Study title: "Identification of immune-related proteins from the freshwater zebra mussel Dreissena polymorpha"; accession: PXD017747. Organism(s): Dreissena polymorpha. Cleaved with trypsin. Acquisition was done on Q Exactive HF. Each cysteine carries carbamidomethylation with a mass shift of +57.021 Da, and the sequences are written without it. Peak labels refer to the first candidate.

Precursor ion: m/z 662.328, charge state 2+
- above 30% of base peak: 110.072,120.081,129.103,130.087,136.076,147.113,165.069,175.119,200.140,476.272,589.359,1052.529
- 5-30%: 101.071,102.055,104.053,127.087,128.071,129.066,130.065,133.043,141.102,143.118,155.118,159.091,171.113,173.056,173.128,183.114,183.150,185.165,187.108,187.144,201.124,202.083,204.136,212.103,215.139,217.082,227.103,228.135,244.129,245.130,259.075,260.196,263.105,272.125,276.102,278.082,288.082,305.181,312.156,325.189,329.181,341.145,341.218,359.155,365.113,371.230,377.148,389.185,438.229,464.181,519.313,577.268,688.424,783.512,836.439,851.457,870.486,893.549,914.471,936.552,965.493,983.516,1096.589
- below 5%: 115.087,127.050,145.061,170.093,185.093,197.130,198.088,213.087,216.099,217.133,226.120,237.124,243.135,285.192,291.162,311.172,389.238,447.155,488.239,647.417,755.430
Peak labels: E immonium 102.055; M immonium 104.053; y1-H2O+ 129.103; y1-NH3+ 130.087; a2+ 145.061; y1+ 147.113; b2+ 173.056; a3+ 244.129; y2+ 260.196; b3+ 272.125; b4-H2O+ 341.145; b4+ 359.155; internal-SNM(diox) 365.113; y3-H2O+ 371.230; internal-NM(diox)V 377.148; y3+ 389.238; internal-VSNM(diox) 464.181; y4+ 476.272; y5+ 589.359; y6+ 688.424; y7+ 851.457; y8+ 965.493; y9+ 1052.529
Call: DGVSNM(diox)VISEIK
Estimated confidence: probable, 90%
PTMs: dioxidation on M6
Chemical formula: C54H94N14O22S
Share of listed intensity explained: 39%
Bonds covered: 10 of 11
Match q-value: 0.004
From protein: Uncharacterized protein (DPMN_108189, A0A9D4QKP6)
Location: 733-744
Measured neutral mass: 1322.641 Da